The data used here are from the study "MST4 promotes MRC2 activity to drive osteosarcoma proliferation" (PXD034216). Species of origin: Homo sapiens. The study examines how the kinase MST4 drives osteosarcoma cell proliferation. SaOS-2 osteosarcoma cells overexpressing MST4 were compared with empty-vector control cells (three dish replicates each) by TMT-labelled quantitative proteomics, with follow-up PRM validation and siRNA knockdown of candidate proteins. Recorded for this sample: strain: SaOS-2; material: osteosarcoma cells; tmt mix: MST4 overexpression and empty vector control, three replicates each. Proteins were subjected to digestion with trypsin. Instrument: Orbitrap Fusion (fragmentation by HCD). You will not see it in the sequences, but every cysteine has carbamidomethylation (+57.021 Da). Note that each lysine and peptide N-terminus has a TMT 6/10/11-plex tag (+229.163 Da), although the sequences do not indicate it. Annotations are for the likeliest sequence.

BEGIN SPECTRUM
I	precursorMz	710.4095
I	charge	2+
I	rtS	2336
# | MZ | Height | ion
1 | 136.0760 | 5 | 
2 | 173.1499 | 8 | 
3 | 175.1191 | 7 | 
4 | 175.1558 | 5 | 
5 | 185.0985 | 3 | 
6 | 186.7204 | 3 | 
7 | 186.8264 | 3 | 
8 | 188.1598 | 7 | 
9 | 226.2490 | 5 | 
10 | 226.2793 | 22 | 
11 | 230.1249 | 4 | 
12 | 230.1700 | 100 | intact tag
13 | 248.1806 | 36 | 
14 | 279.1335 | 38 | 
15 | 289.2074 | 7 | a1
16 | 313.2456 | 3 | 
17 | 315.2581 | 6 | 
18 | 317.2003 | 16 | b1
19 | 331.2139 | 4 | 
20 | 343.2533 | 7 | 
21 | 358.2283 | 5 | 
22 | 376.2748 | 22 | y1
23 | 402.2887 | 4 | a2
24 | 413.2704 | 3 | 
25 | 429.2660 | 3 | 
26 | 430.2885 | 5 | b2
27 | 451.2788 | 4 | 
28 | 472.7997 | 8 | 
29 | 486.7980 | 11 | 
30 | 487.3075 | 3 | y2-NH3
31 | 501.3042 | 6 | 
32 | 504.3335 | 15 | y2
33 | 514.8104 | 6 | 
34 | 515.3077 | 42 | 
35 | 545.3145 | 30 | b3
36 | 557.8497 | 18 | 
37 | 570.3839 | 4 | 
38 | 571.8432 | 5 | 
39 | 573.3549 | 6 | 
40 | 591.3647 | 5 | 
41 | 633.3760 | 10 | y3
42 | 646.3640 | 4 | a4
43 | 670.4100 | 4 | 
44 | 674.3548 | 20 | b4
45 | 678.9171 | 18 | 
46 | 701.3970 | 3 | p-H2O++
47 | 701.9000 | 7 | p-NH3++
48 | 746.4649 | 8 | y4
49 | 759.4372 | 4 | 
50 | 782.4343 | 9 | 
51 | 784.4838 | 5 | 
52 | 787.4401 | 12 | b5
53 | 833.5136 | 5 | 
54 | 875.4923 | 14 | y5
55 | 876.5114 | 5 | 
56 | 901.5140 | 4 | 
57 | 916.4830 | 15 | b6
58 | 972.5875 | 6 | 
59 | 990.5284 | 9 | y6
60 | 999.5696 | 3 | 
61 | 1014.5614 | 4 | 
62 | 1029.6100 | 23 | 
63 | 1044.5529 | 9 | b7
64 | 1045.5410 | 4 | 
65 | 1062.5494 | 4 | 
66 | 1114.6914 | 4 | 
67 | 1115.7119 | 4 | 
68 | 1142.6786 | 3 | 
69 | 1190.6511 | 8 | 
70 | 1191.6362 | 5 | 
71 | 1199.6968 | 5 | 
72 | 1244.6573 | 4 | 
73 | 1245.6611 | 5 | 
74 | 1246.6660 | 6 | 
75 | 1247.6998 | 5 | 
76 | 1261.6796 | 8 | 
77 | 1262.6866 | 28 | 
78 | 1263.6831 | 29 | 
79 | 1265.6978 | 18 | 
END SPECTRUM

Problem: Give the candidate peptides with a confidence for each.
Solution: SLDELEQK (0.99)